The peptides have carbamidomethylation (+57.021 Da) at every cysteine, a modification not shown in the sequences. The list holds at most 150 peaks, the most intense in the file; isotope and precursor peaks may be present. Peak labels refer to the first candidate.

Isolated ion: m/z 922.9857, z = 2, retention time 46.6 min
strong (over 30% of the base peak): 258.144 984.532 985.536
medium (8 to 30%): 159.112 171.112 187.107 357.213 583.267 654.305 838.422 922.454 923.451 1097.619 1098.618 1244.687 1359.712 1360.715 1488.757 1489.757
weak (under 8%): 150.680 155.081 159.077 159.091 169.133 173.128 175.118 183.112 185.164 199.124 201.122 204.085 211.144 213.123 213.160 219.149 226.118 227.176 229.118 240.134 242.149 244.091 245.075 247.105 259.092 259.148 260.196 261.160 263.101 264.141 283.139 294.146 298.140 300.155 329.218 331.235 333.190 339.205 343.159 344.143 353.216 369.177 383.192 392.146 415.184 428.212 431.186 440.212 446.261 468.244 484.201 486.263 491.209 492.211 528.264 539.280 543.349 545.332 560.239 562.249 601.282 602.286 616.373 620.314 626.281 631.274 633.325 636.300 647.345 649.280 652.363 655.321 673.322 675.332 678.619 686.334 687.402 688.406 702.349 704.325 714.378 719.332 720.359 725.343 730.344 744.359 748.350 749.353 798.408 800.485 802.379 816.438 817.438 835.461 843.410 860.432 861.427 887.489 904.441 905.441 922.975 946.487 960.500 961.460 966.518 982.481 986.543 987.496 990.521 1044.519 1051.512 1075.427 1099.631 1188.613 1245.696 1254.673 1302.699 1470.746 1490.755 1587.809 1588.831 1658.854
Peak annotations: 159.112 a2, 171.112 int. VA, 187.107 b2, 201.122 int. VE-CO, 211.144 int. LP, 229.118 int. VE, 240.134 b3-H2O, 242.149 int. AAV, 245.075 int. ED, 258.144 b3, 259.148 b3 13C, 260.196 y2, 261.160 int. FL, 263.101 int. DF, 298.140 int. PAE, 300.155 int. AVE, 329.218 a4, 331.235 y3, 339.205 b4-H2O, 343.159 int. AEAA, 344.143 int. VED, 357.213 b4, 369.177 int. PAEA, 392.146 int. EDF, 415.184 int. AVED, 440.212 int. PAEAA, 446.261 y4, 468.244 b5-H2O, 486.263 b5, 491.209 int. VEDF, 539.280 int. PAEAAV, 545.332 y5, 583.267 b6-H2O, 601.282 b6, 602.286 b6 13C, 616.373 y6, 687.402 y7, 688.406 y7 13C, 720.359 a7, 730.344 b7-H2O, 748.350 b7, 749.353 b7 13C, 816.438 y8, 817.438 y8 13C, 861.427 b8, 887.489 y9, 966.518 y10-H2O, 984.532 y10, 985.536 y10 13C, 986.543 y10 13C2, 1097.619 y11, 1098.618 y11 13C, 1099.631 y11 13C2, 1244.687 y12, 1245.696 y12 13C, 1359.712 y13, 1360.715 y13 13C, 1470.746 y14-H2O, 1488.757 y14, 1489.757 y14 13C, 1490.755 y14 13C2, 1587.809 y15, 1658.854 y16
Best hit: SVAVEDFLPAEAAVDAIK 99%
Modified residues: none
Mass error: +0.1 ppm
Matched intensity: 70%
Backbone bonds with an ion: 15 of 17
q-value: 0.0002
Order taken from the database: S1-V2, I17-K18

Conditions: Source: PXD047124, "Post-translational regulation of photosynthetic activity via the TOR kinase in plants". The sample under study is from Nicotiana benthamiana. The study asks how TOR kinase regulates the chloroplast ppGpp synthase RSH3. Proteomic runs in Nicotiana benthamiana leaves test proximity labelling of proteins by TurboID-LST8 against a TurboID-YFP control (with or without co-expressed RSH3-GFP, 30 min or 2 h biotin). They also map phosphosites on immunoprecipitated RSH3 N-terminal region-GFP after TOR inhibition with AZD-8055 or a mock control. Enzyme used for proteolysis: trypsin. For these measurements the instrument was Q Exactive and fragmentation was done by HCD.